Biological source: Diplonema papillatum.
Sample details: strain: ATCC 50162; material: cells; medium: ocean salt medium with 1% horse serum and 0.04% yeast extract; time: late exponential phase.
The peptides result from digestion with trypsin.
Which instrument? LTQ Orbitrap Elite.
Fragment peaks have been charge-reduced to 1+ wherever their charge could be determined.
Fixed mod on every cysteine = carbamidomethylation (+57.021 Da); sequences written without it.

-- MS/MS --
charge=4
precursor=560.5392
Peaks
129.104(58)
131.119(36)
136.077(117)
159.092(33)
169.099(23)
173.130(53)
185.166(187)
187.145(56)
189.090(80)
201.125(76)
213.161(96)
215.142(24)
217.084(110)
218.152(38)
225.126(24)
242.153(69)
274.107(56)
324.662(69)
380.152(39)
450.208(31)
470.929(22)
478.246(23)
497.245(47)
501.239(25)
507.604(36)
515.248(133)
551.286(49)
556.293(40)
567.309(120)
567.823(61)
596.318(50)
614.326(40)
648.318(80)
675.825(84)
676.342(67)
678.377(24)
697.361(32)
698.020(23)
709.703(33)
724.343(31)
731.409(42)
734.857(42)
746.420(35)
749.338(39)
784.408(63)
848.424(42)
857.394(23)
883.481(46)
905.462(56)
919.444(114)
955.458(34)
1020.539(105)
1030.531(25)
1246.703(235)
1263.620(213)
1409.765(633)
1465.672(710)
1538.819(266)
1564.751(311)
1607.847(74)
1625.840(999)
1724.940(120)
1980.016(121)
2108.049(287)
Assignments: 1625.840 y14, 1409.765 y12, 2108.049 y19-H2O, 1538.819 y13, 1246.703 y11, 515.248 b5, 1980.016 y18-H2O, 1724.940 y15, 567.309 y10++, 136.077 Imm-Y, 217.084 internal SE, 1020.539 y9, 189.090 internal SE-CO, 201.125 y2-NH3, 1607.847 y14-H2O, 242.153 b2, 129.104 y1-H2O, 187.145 internal TL-CO, 274.107 internal N[Deamidated]GT, 596.318 b6-H2O, 497.245 b5-H2O, 883.481 y8, 556.293 parent-NH3++++, 614.326 b6, 380.152 internal SEY, 218.152 y2, 746.420 y7, 215.142 internal TL, 225.126 b2-NH3
Ranked matches:
* IQN[Deamidated]GTVSEYLIHHNAETLAK | 0.90
Modified residues: deamidation on N3
Chemical formula: C98H155N27O33
Calculated monoisotopic mass: 2238.1281 Da
Error: -0.2 ppm
Protein match: Fructose-bisphosphate aldolase (ald, E0D6T1)
Location: 164-183
Stretches of unproven order: I1-Q2, N3-T5, N14-L18, A19-K20